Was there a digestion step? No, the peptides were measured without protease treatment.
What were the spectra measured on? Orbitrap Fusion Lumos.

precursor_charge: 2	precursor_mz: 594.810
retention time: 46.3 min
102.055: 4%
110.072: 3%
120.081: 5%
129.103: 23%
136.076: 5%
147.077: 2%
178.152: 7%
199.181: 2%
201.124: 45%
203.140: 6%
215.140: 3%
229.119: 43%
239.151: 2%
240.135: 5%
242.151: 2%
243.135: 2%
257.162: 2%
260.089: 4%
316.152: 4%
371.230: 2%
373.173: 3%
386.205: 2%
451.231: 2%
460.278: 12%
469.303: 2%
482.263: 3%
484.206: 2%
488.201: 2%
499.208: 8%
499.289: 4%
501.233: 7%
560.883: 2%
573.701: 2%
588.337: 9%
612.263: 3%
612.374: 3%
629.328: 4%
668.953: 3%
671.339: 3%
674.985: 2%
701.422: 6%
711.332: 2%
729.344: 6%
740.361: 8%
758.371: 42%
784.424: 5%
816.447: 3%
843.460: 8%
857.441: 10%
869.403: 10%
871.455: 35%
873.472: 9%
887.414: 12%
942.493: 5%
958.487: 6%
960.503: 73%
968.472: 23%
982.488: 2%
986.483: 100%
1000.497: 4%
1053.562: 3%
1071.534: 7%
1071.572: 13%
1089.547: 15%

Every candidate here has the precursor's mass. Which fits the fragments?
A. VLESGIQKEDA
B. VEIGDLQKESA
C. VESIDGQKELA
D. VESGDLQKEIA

D
Matched b and y ions: 1 for A, 3 for B, 11 for C and 15 for D.

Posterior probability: 99%
Ions assigned: imm E at 102.055; a2 at 201.124; y2 at 203.140; internal EI-CO at 215.140; b2 at 229.119; internal LQ at 242.151; internal EI at 243.135; internal QK at 257.162; internal SGD at 260.089; b3 at 316.152; internal KEI at 371.230; b4 at 373.173; internal QKE at 386.205; y4 at 460.278; b5 at 488.201; internal LQKE at 499.289; y5 at 588.337; y6 at 701.422; b7-H2O at 711.332; b7 at 729.344; y7 at 816.447; b8 at 857.441; y8 at 873.472; y9-H2O at 942.493; a9 at 958.487; y9 at 960.503; b9-H2O at 968.472; b9 at 986.483; y10-H2O at 1071.534; y10 at 1089.547